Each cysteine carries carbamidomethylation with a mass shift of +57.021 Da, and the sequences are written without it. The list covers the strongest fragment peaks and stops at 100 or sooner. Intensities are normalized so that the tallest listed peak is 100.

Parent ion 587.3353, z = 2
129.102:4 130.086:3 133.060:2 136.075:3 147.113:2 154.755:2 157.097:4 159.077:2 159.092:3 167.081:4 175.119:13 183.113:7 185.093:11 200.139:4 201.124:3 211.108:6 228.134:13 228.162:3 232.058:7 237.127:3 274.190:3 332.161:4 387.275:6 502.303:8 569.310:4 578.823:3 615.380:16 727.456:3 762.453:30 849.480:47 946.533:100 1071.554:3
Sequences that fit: {"LNPSFLDLVR": "99%"}
Mods: none | Elemental formula: C54H88N14O15 | Theoretical neutral mass: 1172.6554 Da | Mass error: +0.6 ppm | Bond coverage: 8 of 9 | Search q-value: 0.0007 | Organism: Homo sapiens | Order not fixed by the main ion series: L1-N2
Peak labels:
- 946.533: y8
- 849.480: y7
- 762.453: y6
- 615.380: y5
- 228.134: b2
- 175.119: y1
- 185.093: internal PS
- 502.303: y4
- 211.108: b2-NH3
- 387.275: y3
- 332.161: internal PSF
- 157.097: internal PS-CO
- 200.139: a2
- 167.081: internal PS-H2O
- 274.190: y2
- 578.823: precursor-NH3++

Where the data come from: Sample: Homo sapiens. Sample details: material: kidney allograft glomeruli (laser-microdissected, FFPE). Protease for the digest: trypsin. The mass spectrometer was Q Exactive.